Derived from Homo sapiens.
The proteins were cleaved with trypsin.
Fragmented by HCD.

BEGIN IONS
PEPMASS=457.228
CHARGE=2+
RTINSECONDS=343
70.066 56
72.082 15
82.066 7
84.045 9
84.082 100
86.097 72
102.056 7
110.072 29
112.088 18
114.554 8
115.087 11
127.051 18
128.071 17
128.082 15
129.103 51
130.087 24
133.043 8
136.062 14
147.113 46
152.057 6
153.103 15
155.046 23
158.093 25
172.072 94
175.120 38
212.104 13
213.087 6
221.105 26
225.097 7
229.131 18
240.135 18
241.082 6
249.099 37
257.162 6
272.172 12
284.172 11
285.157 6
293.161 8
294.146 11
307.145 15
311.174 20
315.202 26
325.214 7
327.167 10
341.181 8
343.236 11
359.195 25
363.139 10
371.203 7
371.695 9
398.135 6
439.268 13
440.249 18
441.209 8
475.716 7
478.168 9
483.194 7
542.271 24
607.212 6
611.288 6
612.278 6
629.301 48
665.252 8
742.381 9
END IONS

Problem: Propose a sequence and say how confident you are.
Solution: GNLSGNSHK
Chance of being right: 0.99

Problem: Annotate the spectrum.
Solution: imm. K-NH3 (84.082) | imm. L/I (86.097) | imm. H (110.072) | y1-H2O (129.103) | y1-NH3 (130.087) | y1 (147.113) | b2-NH3 (155.046) | b2 (172.072) | a3 (257.162) | y2 (284.172) | b3 (285.157) | y3 (371.203) | y7++ (371.695) | y5 (542.271) | y6-H2O (611.288) | b7-H2O (612.278) | y6 (629.301) | y7 (742.381)